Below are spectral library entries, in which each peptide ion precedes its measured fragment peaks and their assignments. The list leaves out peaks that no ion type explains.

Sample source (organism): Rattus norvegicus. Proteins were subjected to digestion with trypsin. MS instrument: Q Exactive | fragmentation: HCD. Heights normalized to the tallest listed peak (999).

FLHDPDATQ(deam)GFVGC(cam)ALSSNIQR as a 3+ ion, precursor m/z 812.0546
m/z=175.119 abundance=316 annotation=y1
m/z=513.242 abundance=195 annotation=b4
m/z=617.338 abundance=348 annotation=y5
m/z=704.369 abundance=999 annotation=y6
m/z=817.452 abundance=590 annotation=y7
m/z=888.491 abundance=479 annotation=y8
m/z=1048.520 abundance=253 annotation=y9
m/z=1083.473 abundance=471 annotation=b10
m/z=1105.542 abundance=922 annotation=y10
m/z=1204.612 abundance=187 annotation=y11
m/z=1230.543 abundance=446 annotation=b11
How sure: strong, 90%